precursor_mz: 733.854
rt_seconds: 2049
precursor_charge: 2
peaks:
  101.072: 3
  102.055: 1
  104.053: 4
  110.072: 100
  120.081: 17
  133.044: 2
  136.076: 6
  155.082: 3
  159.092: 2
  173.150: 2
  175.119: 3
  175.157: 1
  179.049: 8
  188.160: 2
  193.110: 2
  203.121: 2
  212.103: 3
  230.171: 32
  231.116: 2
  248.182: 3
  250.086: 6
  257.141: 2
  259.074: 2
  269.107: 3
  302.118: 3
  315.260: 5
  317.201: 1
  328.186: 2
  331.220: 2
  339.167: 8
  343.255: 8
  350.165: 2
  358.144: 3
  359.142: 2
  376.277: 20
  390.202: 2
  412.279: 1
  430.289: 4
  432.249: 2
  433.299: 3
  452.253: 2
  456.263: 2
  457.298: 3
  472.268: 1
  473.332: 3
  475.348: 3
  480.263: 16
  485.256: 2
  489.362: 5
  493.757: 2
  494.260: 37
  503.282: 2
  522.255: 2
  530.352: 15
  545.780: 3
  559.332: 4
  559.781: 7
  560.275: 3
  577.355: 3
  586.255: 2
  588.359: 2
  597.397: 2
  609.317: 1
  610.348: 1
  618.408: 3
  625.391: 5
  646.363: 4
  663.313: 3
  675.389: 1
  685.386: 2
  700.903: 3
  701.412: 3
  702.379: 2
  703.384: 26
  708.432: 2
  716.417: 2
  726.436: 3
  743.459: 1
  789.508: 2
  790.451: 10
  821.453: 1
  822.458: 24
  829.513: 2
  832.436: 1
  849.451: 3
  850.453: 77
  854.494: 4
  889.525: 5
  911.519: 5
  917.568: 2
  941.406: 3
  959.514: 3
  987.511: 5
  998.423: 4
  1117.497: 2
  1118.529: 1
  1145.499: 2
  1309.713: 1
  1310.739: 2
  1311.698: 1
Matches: {"(tmt)-LSESGFHMVAC(cam)": "firm"}
Modifications: a TMT 6/10/11-plex tag on the N-terminus and carbamidomethylation on C11; Calculated mass: 1465.6897 Da; Explained intensity: 62%; Backbone bonds with an ion: 10 of 10; Organism: Homo sapiens; Neutral mass: 1465.693 Da; Peptide ends: one end was not made by the enzyme
Fragment assignments:
102.06 immonium E
104.05 immonium M
110.07 immonium H
120.08 immonium F
133.04 immonium C(cam)
179.05 y1
203.12 int(MV-CO)
230.17 tag ion
231.12 int(MV)
250.09 y2
269.11 int(HM)
315.26 a1
343.26 b1
412.28 b2-H2O
430.29 b2
485.26 b7-H2O^2
494.26 b7^2
559.33 b3
559.78 b8^2
609.32 b9^2
646.36 b4
675.39 a5
703.38 b5
822.46 a6
832.44 b6-H2O
850.45 b6
959.51 a7
987.51 b7

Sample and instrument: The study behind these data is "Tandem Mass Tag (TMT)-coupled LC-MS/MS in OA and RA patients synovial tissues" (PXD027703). Organism of origin: Homo sapiens. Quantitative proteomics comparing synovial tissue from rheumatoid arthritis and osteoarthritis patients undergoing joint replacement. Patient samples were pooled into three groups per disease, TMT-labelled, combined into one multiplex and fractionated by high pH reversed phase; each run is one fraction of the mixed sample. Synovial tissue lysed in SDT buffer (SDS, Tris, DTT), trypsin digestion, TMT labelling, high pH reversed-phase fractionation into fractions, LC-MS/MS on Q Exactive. Recorded for this sample: run type: fraction series; material: synovial tissue; mixed groups: rheumatoid arthritis pools and osteoarthritis pools; extract: high pH reversed-phase peptide fraction. The proteins had been digested by trypsin. MS/MS on Q Exactive, fragmentation by HCD.